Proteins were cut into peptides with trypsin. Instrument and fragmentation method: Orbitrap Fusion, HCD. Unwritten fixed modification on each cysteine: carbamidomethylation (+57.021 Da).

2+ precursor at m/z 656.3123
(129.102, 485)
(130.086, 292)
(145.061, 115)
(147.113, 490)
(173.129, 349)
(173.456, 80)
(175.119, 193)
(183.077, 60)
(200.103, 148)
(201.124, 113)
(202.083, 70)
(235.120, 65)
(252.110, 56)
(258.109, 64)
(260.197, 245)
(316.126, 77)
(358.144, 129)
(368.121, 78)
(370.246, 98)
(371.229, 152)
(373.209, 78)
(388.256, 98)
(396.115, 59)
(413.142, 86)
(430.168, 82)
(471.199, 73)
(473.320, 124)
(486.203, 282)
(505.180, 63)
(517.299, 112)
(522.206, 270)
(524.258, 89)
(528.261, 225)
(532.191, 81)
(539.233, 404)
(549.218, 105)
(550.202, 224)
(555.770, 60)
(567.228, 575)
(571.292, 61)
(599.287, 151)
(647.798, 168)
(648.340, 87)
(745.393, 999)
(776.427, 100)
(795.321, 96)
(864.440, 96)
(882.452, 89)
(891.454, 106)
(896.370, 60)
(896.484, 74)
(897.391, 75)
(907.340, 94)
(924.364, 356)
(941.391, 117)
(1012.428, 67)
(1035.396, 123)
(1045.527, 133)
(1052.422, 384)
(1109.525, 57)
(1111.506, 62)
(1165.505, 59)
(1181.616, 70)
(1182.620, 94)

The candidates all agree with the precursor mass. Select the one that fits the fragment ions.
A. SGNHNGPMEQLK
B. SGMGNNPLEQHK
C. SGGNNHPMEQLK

Answer C: SGGNNHPMEQLK. The matched b and y ions number 12 for A, 3 for B and 17 for C.

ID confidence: 99%
Fragment ions: 129.102 y1-H2O+, 130.086 y1-NH3+, 145.061 b2+, 147.113 y1+, 202.083 b3+, 235.120 int(HP), 252.110 int(NH), 258.109 int(EQ), 260.197 y2+, 316.126 b4+, 358.144 int(PME), 370.246 y3-H2O+, 371.229 y3-NH3+, 388.256 y3+, 413.142 b5-NH3+, 430.168 b5+, 486.203 int(PMEQ), 517.299 y4+, 539.233 a6+, 549.218 b6-H2O+, 550.202 b6-NH3+, 555.770 y9++, 567.228 b6+, 599.287 int(PMEQL), 647.798 parent-NH3++, 648.340 y5+, 745.393 y6+, 795.321 b8+, 864.440 y7-H2O+, 882.452 y7+, 896.370 a9+, 907.340 b9-NH3+, 924.364 b9+, 1035.396 b10-NH3+, 1052.422 b10+, 1165.505 b11+